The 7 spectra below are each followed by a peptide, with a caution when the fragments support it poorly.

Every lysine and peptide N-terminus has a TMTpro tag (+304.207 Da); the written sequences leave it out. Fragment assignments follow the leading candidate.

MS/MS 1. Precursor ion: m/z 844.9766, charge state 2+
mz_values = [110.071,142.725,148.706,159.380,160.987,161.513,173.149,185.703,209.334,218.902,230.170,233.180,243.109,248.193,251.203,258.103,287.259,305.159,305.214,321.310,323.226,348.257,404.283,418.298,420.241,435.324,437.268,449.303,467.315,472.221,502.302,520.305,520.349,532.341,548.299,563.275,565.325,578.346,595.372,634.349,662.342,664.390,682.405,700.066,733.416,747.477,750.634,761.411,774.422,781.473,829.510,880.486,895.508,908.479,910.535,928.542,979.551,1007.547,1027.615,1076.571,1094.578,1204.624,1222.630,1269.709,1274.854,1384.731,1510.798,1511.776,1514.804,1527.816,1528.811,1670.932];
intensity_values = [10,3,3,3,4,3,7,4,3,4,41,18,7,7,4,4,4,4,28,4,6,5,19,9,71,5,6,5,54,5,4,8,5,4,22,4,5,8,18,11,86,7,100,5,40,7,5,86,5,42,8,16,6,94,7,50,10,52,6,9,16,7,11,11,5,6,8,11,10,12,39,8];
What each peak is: nothing assigned
Putative IDs: unidentified

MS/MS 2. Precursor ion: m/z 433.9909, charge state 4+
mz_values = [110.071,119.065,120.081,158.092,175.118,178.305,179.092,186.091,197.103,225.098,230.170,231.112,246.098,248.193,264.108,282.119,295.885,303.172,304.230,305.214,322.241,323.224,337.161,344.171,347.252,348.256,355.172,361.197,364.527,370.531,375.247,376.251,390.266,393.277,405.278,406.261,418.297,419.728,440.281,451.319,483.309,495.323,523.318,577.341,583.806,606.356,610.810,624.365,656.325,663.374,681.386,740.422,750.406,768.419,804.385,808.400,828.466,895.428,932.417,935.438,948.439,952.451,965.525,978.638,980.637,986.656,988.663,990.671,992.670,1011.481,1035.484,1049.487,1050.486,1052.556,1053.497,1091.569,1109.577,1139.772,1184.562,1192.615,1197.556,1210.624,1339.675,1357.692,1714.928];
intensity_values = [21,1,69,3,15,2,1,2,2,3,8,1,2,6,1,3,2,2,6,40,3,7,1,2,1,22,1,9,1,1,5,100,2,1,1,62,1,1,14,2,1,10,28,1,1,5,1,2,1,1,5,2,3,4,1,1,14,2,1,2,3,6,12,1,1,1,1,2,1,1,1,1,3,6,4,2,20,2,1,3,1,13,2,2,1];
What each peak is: y(1) at 175.118, y(9) at 1109.577, y(10) at 1210.624, y(11) at 1357.692, b(1) at 376.251, b(2) at 523.318, b(3) at 624.365, y(1)-17 at 158.092, y(9)-18 at 1091.569, y(10)-18 at 1192.615, y(11)-18 at 1339.675, b(3)-18 at 606.356, a(1) at 348.256, a(2) at 495.323, Imm-F at 120.081, whole tag at 305.214
Putative IDs:
- AFTYPVPVTFMR, 45%

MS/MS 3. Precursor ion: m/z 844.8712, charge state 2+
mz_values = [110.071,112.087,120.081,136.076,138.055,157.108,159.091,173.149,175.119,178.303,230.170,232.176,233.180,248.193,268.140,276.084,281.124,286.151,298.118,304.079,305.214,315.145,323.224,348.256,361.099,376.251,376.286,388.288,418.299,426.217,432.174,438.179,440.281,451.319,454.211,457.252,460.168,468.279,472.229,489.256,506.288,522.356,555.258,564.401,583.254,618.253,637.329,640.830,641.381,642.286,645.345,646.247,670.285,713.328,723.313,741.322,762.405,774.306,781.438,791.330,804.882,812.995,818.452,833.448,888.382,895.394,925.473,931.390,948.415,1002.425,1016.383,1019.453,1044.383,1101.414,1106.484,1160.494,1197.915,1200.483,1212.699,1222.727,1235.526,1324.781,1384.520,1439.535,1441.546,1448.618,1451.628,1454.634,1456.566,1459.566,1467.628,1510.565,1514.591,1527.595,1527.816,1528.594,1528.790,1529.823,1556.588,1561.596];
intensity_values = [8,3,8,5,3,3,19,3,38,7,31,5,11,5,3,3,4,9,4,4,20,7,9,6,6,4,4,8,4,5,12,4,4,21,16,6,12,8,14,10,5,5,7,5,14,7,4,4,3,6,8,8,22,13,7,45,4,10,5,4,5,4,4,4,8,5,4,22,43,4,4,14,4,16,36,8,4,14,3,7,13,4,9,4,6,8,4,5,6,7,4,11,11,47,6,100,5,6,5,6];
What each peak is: nothing assigned
Putative IDs: unassigned

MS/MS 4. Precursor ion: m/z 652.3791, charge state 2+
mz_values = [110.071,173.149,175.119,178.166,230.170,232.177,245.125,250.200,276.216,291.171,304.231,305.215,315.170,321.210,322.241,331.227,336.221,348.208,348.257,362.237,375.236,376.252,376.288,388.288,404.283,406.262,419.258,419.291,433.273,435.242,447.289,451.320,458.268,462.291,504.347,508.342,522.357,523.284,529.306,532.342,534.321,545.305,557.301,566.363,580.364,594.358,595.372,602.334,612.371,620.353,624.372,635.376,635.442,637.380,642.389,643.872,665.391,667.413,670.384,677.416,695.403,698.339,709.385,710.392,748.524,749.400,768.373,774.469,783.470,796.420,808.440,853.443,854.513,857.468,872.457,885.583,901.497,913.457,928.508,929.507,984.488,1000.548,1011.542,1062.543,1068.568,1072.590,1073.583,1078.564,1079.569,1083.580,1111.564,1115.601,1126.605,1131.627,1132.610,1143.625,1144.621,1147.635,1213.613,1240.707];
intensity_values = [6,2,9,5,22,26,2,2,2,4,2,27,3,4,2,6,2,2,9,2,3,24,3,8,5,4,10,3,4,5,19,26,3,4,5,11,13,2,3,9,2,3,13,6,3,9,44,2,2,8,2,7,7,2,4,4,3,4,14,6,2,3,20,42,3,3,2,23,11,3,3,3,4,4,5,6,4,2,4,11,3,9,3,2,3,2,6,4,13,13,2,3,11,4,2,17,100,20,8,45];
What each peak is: nothing assigned
Putative IDs: none found

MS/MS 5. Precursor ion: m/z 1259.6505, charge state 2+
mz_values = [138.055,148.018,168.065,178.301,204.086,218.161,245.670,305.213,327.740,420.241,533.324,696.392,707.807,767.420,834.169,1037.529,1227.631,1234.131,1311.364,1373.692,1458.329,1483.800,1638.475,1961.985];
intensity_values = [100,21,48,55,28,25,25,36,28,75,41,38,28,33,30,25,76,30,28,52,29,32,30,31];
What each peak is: nothing assigned
Putative IDs: not identified

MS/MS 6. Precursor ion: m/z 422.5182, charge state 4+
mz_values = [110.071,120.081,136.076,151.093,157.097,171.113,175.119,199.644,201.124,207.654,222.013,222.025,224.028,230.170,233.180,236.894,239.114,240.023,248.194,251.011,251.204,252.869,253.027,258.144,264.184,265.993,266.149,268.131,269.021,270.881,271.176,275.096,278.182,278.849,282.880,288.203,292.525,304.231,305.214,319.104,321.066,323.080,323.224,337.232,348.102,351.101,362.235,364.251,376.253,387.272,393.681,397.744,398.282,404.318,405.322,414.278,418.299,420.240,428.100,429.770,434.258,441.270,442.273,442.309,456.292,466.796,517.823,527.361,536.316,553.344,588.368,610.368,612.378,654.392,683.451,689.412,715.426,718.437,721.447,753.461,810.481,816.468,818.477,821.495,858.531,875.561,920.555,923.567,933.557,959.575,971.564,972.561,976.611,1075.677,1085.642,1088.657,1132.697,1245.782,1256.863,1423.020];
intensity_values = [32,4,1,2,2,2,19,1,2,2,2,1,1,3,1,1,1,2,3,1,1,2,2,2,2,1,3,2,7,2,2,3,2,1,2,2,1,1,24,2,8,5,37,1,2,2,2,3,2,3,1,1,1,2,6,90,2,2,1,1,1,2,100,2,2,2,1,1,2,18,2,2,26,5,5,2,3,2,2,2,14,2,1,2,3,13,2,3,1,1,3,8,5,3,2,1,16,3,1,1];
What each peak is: nothing assigned
Putative IDs: unidentified

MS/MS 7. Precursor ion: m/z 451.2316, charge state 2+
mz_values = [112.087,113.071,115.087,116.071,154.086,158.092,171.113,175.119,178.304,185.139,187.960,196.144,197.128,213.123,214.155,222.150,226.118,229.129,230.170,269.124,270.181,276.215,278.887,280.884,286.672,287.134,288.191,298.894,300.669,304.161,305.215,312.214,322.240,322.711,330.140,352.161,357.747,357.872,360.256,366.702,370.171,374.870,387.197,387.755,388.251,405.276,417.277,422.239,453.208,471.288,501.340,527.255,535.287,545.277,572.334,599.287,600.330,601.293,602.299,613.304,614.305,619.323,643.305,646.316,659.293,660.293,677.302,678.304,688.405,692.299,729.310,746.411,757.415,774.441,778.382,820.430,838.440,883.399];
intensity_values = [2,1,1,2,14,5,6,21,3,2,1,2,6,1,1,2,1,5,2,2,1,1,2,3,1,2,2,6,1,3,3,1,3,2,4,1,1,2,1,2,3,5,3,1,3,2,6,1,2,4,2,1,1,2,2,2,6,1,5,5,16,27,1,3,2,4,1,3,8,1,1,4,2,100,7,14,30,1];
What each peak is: nothing assigned
Putative IDs: unidentified

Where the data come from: The sample comes from Mus musculus. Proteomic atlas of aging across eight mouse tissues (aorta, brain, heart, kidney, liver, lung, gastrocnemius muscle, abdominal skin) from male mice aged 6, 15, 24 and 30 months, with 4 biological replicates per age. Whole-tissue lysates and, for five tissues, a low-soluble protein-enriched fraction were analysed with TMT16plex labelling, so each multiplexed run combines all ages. The protease here was trypsin. These spectra were measured on Orbitrap Fusion Lumos.